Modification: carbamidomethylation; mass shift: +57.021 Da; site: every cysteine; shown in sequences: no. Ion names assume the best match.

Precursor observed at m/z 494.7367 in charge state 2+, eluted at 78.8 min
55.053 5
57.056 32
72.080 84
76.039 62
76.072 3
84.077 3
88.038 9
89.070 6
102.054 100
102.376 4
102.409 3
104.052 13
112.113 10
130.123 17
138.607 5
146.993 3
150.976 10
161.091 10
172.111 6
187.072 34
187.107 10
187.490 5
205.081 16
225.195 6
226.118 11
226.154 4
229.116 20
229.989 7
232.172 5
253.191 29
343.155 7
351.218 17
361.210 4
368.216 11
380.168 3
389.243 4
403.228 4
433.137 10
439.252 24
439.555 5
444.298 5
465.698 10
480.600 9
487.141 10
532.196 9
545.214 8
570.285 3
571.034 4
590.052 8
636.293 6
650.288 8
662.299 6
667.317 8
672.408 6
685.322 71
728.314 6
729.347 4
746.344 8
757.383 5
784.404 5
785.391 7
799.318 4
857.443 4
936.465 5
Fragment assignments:
mz,ion
72.080,V immonium
76.039,y1
88.038,D immonium
102.054,E immonium
104.052,M immonium
112.113,a1
187.072,y2-H2O
205.081,y2
225.195,a2
229.116,int(LD)
253.191,b2
368.216,b3
433.137,int(DAMD)
439.252,b4
570.285,b5
667.317,b6-H2O
685.322,b6
Sequence: [+26.0157]-LLDAMDVEG
Confidence in the match: 85%
Mass error: +0.6 ppm
Share of listed intensity explained: 61%
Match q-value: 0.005
Source protein: Poly(3-hydroxyalkanoate) polymerase subunit PhaE (phaE, I3R9Z3)
Organism: Haloferax mediterranei
Measured neutral mass: 987.459 Da

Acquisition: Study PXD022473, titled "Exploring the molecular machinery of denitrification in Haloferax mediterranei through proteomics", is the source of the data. Sample: Haloferax mediterranei ATCC 33500. Sample details: strain: R-4 (ATCC 33500); material: membrane fraction (detergent micelles); genotype: wild type; treatment: anaerobic with 50 mM nitrate (denitrifying); time: 6 days anaerobic incubation; medium: 20% salt water with 0.5% yeast extract; extract: Triton X-100 solubilised membrane proteins; method: reversed-phase peptide LC, positive ESI QTOF, Auto MS/MS. Digestion was done with trypsin. Acquired with CID fragmentation.